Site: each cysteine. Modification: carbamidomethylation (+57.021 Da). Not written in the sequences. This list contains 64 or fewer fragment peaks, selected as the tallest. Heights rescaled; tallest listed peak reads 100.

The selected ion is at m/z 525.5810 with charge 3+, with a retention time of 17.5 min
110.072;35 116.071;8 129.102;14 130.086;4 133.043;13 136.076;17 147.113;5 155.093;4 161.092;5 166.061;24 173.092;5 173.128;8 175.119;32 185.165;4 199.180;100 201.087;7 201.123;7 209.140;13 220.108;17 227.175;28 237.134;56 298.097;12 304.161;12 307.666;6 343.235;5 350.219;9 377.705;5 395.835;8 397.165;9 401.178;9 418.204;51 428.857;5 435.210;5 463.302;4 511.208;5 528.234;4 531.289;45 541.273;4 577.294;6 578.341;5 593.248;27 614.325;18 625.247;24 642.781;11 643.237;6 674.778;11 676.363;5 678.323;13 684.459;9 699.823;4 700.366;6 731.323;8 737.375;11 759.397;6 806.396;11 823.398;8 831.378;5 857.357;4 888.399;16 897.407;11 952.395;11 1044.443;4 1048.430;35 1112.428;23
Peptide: LIVHCGGCM[+15.9949]LNER
Confidence in the match: high
Theoretical neutral mass: 1573.7163 Da
Error: +3.1 ppm
Share of listed intensity explained: 73%
From protein: Small GTP-binding protein (Cthe_0042, A3DBF4)
Protein positions: 343-355
Neutral mass: 1573.721 Da
Stretches of unproven order: none
Peak labels:
- 110.072: H immonium
- 133.043: C(cam) immonium
- 175.119: y1
- 199.180: a2
- 209.140: internal VH-CO
- 227.175: b2
- 237.134: internal VH
- 298.097: internal HC
- 304.161: y2
- 350.219: internal IVH
- 397.165: internal VHC
- 401.178: y3-NH3
- 418.204: y3
- 463.302: b4
- 531.289: y4
- 593.248: y10-CH4SO²⁺
- 614.325: y5-CH4SO
- 625.247: y10²⁺
- 642.781: y11-CH4SO²⁺
- 674.778: y11²⁺
- 678.323: y5
- 731.323: y12²⁺
- 737.375: b7
- 831.378: y7-CH4SO
- 888.399: y8-CH4SO
- 897.407: b8
- 952.395: y8
- 1044.443: b9
- 1048.430: y9-CH4SO
- 1112.428: y9

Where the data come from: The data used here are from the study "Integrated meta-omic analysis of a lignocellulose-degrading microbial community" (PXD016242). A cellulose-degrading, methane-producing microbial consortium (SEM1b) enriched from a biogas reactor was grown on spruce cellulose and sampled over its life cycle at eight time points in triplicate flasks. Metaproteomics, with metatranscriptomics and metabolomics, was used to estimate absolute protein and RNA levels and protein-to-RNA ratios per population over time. Sample conditions: organism: SEM1b microbial consortium (Ruminiclostridium thermocellum, Coprothermobacter proteolyticus, Methanothermobacter thermautotrophicus and others); material: cells from culture; medium: spruce cellulose medium; time: 23 h. The proteins were cleaved with trypsin. The measurements used Q Exactive as the mass spectrometer and HCD for fragmentation.